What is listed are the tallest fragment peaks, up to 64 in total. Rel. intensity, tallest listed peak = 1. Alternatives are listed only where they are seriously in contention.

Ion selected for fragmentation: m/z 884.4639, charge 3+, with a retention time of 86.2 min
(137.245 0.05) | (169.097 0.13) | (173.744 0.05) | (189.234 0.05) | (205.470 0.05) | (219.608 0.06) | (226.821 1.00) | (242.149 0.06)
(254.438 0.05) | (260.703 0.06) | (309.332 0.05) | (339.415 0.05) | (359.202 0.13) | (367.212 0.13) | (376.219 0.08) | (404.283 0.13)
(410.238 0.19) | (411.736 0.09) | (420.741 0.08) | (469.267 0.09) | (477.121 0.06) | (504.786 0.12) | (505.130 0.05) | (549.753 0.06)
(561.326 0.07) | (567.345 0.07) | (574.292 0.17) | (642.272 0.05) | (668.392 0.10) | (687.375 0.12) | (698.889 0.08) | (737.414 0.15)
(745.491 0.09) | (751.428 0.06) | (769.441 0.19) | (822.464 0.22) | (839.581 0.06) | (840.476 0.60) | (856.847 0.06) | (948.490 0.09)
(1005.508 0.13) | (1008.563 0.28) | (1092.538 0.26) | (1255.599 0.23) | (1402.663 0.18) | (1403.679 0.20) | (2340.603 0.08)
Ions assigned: y3 +PSR 359.202; y6 +GGT 574.292; y7 +L 687.375; y9 +NF 948.490; y10 +G 1005.508; y11 +S 1092.538; y12 +Y 1255.599; y13 +F 1402.663; b1 +(+304.21)-V 404.283; b2 +Y 567.345; b3 +T 668.392; b4 +T 769.441; b5 +A 840.476; b7 +PA 1008.563; b4-H2O 751.428; b5-H2O 822.464; int(AP) 169.097; int(LQ) 242.149; int(PALQ) 410.238
Proposed peptides:
#1 (+304.21)-VYTTAPALQFYSGNFLGGTPSR (confident, 99%)
Modified residues: a TMTpro tag on the N-terminus
Error: -0.6 ppm
Intensity explained: 52%
Bond coverage: 14 of 21
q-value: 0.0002
Neutral mass: 2650.370 Da
Order not fixed by the main ion series: P6-A7, L8-Q9, N14-F15, G17-T19, P20-R22

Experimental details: Proteins were cut into peptides with trypsin. Mass spectrometer used: Orbitrap Fusion Lumos.